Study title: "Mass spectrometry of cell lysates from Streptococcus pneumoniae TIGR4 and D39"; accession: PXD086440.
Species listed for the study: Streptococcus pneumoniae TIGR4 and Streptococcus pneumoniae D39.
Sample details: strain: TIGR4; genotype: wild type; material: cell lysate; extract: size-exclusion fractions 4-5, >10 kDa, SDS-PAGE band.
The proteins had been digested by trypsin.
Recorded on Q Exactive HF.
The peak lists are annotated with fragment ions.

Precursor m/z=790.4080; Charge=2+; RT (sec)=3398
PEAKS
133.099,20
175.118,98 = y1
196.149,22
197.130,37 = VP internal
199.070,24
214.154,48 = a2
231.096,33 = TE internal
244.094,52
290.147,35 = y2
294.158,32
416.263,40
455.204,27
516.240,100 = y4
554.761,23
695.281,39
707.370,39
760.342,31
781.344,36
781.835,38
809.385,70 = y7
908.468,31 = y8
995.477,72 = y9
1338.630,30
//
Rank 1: QITELSVGHVPEDR, high, 90%
PTMs: none
Calculated mass: 1578.8002 Da
Backbone bonds with an ion: 6 of 13
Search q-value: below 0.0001
Protein: Sugar ABC transporter, ATP-binding protein (SPD_0740, A0A0H2ZMV7)
Position in protein: 330-343
Taxon: Streptococcus pneumoniae
Precursor neutral mass: 1578.801 Da
Order taken from the database: Q1-L5, G8-V10, P11-E12